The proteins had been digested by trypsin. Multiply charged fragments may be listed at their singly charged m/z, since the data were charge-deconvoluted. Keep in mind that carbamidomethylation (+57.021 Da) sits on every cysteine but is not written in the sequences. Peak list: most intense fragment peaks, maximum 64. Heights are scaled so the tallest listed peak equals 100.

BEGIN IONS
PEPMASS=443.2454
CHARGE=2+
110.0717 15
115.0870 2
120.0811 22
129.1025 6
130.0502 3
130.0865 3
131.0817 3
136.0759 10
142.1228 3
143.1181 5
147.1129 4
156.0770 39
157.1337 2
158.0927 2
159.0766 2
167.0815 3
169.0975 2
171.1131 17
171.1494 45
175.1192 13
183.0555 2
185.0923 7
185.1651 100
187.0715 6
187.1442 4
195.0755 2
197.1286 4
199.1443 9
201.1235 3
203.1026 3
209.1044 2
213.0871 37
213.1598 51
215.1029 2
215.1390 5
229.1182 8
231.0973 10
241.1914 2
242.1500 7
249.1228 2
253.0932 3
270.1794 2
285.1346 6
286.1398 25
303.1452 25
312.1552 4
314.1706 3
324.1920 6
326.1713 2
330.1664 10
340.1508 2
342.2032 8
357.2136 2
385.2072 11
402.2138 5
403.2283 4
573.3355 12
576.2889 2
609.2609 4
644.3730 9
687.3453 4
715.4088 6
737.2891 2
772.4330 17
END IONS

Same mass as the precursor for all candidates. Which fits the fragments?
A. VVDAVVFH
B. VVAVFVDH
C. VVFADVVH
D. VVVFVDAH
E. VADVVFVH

The peptide is VVDAVVFH (A). The b and y ions that match come to 7 for A, 4 for B, 3 for C, 3 for D and 5 for E.

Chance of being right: 99%
Fragment ions: immonium H at 110.07, immonium F at 120.08, y1 at 156.08, a2 at 171.15, b2 at 199.14, int AVV at 270.18, y2-H2O at 285.13, int VDA at 286.14, y2 at 303.15, b3 at 314.17, a4 at 357.21, b4 at 385.21, y3 at 402.21, y6 at 687.35